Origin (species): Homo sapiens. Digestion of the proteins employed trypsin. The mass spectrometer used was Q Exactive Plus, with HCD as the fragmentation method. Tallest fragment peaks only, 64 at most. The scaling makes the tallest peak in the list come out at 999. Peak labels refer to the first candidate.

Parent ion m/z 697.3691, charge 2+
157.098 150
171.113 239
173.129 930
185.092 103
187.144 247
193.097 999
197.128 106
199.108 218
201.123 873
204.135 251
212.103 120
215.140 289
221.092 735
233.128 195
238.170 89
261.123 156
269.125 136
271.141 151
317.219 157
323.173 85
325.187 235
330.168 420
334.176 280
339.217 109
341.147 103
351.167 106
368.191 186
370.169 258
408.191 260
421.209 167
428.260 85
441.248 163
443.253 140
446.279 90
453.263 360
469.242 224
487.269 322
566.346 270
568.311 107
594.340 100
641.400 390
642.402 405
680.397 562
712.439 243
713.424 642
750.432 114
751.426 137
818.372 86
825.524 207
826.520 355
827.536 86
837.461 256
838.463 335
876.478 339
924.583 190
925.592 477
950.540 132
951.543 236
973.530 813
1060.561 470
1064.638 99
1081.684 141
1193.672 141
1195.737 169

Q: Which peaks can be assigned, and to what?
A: {"238.170": "y2 +SK(+4)", "339.217": "y3 +T", "453.263": "y4 +N", "566.346": "y5 +I", "876.478": "y7 +YF", "973.530": "y8 +P", "487.269": "y8^2", "1060.561": "y9 +S", "221.092": "b2 +GY", "334.176": "b3 +I", "421.209": "b4 +S", "193.097": "a2", "408.191": "internal PYF"}

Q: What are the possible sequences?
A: GYISPYFINTSK(+4)
Estimated confidence: 99%